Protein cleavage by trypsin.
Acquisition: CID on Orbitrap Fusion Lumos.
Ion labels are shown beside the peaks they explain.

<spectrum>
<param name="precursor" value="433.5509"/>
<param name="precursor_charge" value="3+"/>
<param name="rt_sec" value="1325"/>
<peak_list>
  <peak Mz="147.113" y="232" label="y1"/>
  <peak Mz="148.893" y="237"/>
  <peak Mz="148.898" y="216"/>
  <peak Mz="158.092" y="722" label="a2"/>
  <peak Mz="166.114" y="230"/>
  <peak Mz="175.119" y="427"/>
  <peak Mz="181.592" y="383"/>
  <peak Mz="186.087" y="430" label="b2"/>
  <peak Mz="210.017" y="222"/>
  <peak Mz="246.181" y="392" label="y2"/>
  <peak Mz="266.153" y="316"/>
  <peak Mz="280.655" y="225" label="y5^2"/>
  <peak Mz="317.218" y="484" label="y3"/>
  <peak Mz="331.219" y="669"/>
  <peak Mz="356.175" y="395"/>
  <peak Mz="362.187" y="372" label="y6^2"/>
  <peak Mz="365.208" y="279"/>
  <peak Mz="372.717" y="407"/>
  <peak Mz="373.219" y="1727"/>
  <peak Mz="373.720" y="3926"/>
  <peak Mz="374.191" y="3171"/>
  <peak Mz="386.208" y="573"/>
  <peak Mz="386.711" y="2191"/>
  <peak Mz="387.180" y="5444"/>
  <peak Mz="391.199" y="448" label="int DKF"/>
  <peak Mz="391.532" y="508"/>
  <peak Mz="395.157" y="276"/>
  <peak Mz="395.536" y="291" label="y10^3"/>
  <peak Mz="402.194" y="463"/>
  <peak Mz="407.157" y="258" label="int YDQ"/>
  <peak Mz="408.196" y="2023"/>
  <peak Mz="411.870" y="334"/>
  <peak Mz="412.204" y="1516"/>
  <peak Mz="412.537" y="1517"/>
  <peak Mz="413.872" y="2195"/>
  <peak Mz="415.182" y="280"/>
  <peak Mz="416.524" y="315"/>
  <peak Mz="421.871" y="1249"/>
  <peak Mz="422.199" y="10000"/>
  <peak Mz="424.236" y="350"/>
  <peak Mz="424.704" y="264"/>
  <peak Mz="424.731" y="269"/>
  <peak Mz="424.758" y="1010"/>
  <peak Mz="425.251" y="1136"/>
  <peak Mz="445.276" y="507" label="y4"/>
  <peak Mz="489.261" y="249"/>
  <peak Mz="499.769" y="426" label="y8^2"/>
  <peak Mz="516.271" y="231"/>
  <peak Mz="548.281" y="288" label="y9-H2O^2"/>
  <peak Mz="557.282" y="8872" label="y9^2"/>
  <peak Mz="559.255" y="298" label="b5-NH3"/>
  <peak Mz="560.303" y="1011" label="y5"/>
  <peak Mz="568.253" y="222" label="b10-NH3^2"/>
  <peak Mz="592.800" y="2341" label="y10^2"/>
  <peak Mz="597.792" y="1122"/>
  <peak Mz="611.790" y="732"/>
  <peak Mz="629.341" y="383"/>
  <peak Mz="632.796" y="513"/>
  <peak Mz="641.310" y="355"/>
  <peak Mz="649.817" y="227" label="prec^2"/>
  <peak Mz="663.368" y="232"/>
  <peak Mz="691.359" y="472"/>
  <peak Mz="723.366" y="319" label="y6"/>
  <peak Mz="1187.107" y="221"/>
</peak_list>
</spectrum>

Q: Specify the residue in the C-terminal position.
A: Lysine, i.e. K.

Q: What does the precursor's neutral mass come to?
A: The neutral mass is 1297.631 Da, from (m/z − 1.00728) × 3.

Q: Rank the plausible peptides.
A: NADKFYDQAVK
Conf.: very high, 99%